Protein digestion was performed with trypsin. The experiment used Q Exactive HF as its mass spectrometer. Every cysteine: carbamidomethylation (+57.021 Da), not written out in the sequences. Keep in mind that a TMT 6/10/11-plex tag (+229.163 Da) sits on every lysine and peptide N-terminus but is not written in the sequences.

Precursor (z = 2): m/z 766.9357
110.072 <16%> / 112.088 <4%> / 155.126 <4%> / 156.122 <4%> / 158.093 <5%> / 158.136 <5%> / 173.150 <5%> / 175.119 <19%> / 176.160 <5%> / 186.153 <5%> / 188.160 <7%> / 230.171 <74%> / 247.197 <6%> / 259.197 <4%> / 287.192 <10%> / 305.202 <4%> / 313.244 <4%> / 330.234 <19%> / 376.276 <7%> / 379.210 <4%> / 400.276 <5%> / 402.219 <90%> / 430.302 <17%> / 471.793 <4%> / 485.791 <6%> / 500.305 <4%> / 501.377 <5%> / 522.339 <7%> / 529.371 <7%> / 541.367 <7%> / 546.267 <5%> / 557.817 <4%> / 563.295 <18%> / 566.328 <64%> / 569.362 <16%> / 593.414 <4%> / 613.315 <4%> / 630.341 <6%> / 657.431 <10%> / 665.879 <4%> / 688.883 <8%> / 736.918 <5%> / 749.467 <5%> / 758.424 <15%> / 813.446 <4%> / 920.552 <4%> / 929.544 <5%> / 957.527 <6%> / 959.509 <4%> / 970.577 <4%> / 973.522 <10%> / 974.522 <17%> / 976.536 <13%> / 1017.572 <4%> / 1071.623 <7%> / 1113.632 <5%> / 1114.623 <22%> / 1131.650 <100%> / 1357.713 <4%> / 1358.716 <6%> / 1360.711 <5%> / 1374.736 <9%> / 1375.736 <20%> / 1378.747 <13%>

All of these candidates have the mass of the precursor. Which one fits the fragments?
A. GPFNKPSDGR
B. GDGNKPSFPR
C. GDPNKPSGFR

C
b and y ions matched in the spectrum: 2 for A, 7 for B and 11 for C.

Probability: 0.99
Peak labels:
  175.119 y1
  379.210 y3
  563.295 y5
  920.552 y6
  1131.650 y8
  566.328 y8^2+
  287.192 b1
  402.219 b2
  613.315 b4
  970.577 b5
  485.791 b5^2+
  158.093 y1-NH3
  546.267 y5-NH3
  1017.572 y7-NH3
  1113.632 y8-H2O
  1114.623 y8-NH3
  557.817 y8-NH3^2+
  259.197 a1
  758.424 precursor-NH3^2+
  569.362 internal-PNK
  112.088 Imm-R-NH3
  230.171 intact tag